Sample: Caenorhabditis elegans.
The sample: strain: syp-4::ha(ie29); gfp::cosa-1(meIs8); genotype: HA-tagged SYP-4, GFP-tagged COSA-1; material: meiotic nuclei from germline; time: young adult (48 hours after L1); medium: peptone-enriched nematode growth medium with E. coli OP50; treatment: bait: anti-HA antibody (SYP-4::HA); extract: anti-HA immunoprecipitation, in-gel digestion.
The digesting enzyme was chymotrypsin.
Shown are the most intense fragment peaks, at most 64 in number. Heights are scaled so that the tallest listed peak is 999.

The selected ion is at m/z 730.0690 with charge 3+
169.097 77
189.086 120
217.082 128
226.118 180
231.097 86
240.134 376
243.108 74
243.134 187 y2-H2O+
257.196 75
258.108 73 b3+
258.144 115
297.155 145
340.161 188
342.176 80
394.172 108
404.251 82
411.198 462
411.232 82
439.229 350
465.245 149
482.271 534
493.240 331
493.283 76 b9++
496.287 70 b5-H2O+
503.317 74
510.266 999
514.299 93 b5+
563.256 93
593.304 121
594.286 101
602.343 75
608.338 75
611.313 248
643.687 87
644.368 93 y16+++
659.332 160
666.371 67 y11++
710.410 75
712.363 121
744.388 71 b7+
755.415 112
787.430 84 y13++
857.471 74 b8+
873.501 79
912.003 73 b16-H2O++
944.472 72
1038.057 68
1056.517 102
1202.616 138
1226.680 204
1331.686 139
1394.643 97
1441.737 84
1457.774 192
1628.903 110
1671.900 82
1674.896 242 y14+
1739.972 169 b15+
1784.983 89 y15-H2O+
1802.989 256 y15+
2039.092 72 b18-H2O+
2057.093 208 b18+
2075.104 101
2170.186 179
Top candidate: AGEKKTEIKQVRNEKTSEL (firm)
Calculated mass: 2187.1859 Da
Precursor error: -0.3 ppm
Matched intensity: 21%
Backbone bonds with an ion: 9 of 18
Species: Caenorhabditis elegans
Residues whose order the peaks leave open: A1-E3, Q10-K15, T16-E18